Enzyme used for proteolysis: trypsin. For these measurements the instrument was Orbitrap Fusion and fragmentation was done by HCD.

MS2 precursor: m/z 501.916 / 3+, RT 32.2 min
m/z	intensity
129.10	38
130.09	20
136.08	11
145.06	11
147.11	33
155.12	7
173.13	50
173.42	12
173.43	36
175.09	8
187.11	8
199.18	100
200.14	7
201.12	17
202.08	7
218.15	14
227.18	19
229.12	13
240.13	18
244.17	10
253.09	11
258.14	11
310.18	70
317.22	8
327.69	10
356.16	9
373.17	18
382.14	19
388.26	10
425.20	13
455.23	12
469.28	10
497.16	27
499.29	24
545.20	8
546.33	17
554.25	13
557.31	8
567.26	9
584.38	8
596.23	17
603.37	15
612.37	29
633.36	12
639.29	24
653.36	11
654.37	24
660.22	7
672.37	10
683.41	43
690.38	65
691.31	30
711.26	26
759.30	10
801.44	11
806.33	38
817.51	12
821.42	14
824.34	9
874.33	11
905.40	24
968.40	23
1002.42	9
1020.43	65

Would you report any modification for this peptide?
Yes. To report: deamidation on N8.

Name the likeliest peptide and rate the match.
  LLGSIDVN(deam)HEDYK, probability 0.99

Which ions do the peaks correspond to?
- 129.10: y1-H2O
- 130.09: y1-NH3
- 136.08: Y immonium
- 147.11: y1
- 199.18: a2
- 227.18: b2
- 240.13: internal LGS-H2O
- 258.14: internal LGS
- 310.18: y2
- 373.17: internal GSID
- 382.14: internal N(deam)HE
- 425.20: y3
- 497.16: internal N(deam)HED
- 545.20: internal HEDY
- 554.25: y4
- 567.26: y9(2+)
- 639.29: y11(2+)
- 691.31: y5
- 806.33: y6
- 905.40: y7
- 1002.42: y8-H2O
- 1020.43: y8